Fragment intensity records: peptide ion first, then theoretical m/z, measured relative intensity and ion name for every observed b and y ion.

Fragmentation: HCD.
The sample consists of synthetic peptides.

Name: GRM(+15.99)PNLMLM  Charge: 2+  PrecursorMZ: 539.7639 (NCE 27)
peak 150.058 I=35 y1
peak 263.142 I=44 y2
peak 343.176 I=17 b6²⁺
peak 361.165 I=4 b3
peak 408.696 I=32 b7²⁺
peak 465.238 I=22 b8²⁺
peak 572.261 I=5 b5
peak 685.345 I=30 b6
peak 718.363 I=3 y6
peak 816.385 I=100 b7
peak 929.470 I=29 b8

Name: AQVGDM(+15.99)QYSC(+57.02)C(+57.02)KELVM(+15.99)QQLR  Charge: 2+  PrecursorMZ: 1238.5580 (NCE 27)
peak 175.119 I=61 y1
peak 200.103 I=27 b2
peak 288.203 I=23 y2
peak 416.262 I=38 y3
peak 544.320 I=44 y4
peak 691.356 I=100 y5
peak 790.424 I=40 y6
peak 903.508 I=68 y7
peak 909.377 I=20 b8
peak 1003.452 I=62 y15²⁺
peak 1032.551 I=44 y8
peak 1089.476 I=18 y17²⁺
peak 1480.707 I=25 y11
peak 1567.739 I=33 y12
peak 1573.608 I=19 b13

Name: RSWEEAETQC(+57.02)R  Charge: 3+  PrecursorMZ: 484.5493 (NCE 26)
peak 175.119 I=9 y1
peak 215.614 I=1 b3²⁺
peak 232.108 I=3 y3²⁺
peak 244.140 I=4 b2
peak 280.135 I=4 b4²⁺
peak 282.632 I=17 y4²⁺
peak 335.150 I=25 y2
peak 344.656 I=10 b5²⁺
peak 347.153 I=2 y5²⁺
peak 380.175 I=6 b6²⁺
peak 382.671 I=3 y6²⁺
peak 430.220 I=21 b3
peak 444.696 I=2 b7²⁺
peak 463.208 I=38 y3
peak 495.220 I=5 b8²⁺
peak 559.262 I=64 b4
peak 564.256 I=94 y4
peak 688.305 I=100 b5
peak 693.298 I=56 y5
peak 759.342 I=49 b6
peak 764.336 I=23 y6
peak 888.385 I=24 b7
peak 893.378 I=5 y7
peak 989.432 I=1 b8

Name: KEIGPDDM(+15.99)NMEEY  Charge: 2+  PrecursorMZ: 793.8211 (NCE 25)
peak 182.081 I=87 y1
peak 258.145 I=12 b2
peak 311.124 I=41 y2
peak 371.229 I=90 b3
peak 428.250 I=29 b4
peak 440.166 I=13 y3
peak 508.721 I=34 b9²⁺
peak 571.207 I=7 y4
peak 574.242 I=45 b10²⁺
peak 638.763 I=83 b11²⁺
peak 640.330 I=22 b6
peak 685.250 I=8 y5
peak 703.284 I=100 b12²⁺
peak 755.357 I=21 b7
peak 902.392 I=22 b8
peak 1016.435 I=45 b9
peak 1147.476 I=71 b10
peak 1159.392 I=9 y9
peak 1216.413 I=26 y10
peak 1276.518 I=78 b11
peak 1329.497 I=8 y11
peak 1405.561 I=18 b12

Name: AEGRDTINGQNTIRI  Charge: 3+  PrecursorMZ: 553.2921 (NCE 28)
peak 132.102 I=7 y1
peak 201.087 I=17 b2
peak 258.108 I=2 b3
peak 288.203 I=20 y2
peak 308.692 I=3 y5²⁺
peak 315.646 I=7 b6²⁺
peak 372.188 I=5 b7²⁺
peak 372.722 I=6 y6²⁺
peak 401.287 I=28 y3
peak 429.209 I=13 b8²⁺
peak 457.720 I=29 b9²⁺
peak 502.335 I=43 y4
peak 521.749 I=9 b10²⁺
peak 529.237 I=4 b5
peak 616.378 I=100 y5
peak 629.295 I=9 b12²⁺
peak 630.284 I=35 b6
peak 729.395 I=28 y13²⁺
peak 743.368 I=55 b7
peak 763.887 I=6 b14²⁺
peak 793.916 I=8 y14²⁺
peak 801.458 I=38 y7
peak 857.411 I=23 b8
peak 914.433 I=14 b9
peak 915.501 I=29 y8
peak 1042.491 I=6 b10

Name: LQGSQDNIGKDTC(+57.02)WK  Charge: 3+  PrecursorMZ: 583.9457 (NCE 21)
peak 147.113 I=1 y1
peak 242.150 I=24 b2
peak 299.171 I=1 b3
peak 386.203 I=1 b4
peak 447.711 I=1 y7²⁺
peak 561.274 I=2 y9²⁺
peak 594.270 I=1 y4
peak 618.788 I=1 y10²⁺
peak 629.289 I=1 b6
peak 682.817 I=1 y11²⁺
peak 709.297 I=1 y5
peak 726.333 I=4 y12²⁺
peak 754.844 I=100 y13²⁺
peak 802.362 I=2 b14²⁺
peak 818.873 I=7 y14²⁺
peak 894.414 I=1 y7

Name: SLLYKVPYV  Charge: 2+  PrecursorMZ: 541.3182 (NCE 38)
peak 118.086 I=21 y1
peak 201.123 I=79 b2
peak 281.150 I=35 y2
peak 314.207 I=24 b3
peak 378.202 I=100 y3
peak 477.271 I=23 y4
peak 605.366 I=10 y5
peak 704.434 I=21 b6
peak 768.429 I=5 y6
peak 801.487 I=4 b7
peak 964.550 I=1 b8

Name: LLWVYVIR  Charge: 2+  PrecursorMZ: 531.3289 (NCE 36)
peak 175.119 I=17 y1
peak 227.175 I=12 b2
peak 288.203 I=5 y2
peak 387.271 I=11 y3
peak 413.255 I=5 b3
peak 512.323 I=1 b4
peak 550.335 I=70 y4
peak 649.403 I=64 y5
peak 835.482 I=100 y6
peak 948.567 I=10 y7

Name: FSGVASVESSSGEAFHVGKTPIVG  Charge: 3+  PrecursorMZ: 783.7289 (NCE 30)
peak 175.108 I=18 y2
peak 235.108 I=48 b2
peak 292.129 I=62 b3
peak 385.245 I=100 y4
peak 391.198 I=39 b4
peak 462.235 I=12 b5
peak 486.292 I=20 y5
peak 656.356 I=11 y13²⁺
peak 671.409 I=27 y7
peak 743.388 I=12 y15²⁺
peak 770.477 I=18 y8
peak 786.904 I=38 y16²⁺
peak 851.426 I=61 y17²⁺
peak 900.960 I=30 y18²⁺
peak 907.536 I=29 y9
peak 944.476 I=52 y19²⁺
peak 979.995 I=73 y20²⁺
peak 1125.641 I=15 y11
peak 1311.706 I=11 y13
peak 1398.738 I=10 y14

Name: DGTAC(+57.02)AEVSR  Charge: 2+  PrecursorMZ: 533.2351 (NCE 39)
peak 173.056 I=11 b2
peak 175.119 I=26 y1
peak 262.151 I=17 y2
peak 274.103 I=13 b3
peak 361.169 I=5 y6²⁺
peak 361.219 I=21 y3
peak 490.262 I=27 y4
peak 561.299 I=69 y5
peak 721.330 I=100 y6
peak 792.367 I=52 y7
peak 893.415 I=4 y8
peak 950.436 I=5 y9

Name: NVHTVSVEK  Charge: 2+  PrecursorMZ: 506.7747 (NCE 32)
peak 147.113 I=35 y1
peak 214.119 I=12 b2
peak 276.150 I=15 b5²⁺
peak 276.155 I=15 y2
peak 319.666 I=1 b6²⁺
peak 351.178 I=19 b3
peak 375.224 I=5 y3
peak 400.219 I=100 y7²⁺
peak 449.753 I=13 y8²⁺
peak 452.225 I=9 b4
peak 462.256 I=15 y4
peak 551.294 I=5 b5
peak 561.324 I=17 y5
peak 638.326 I=9 b6
peak 662.372 I=49 y6
peak 737.394 I=3 b7
peak 799.431 I=62 y7
peak 866.437 I=6 b8
peak 898.499 I=1 y8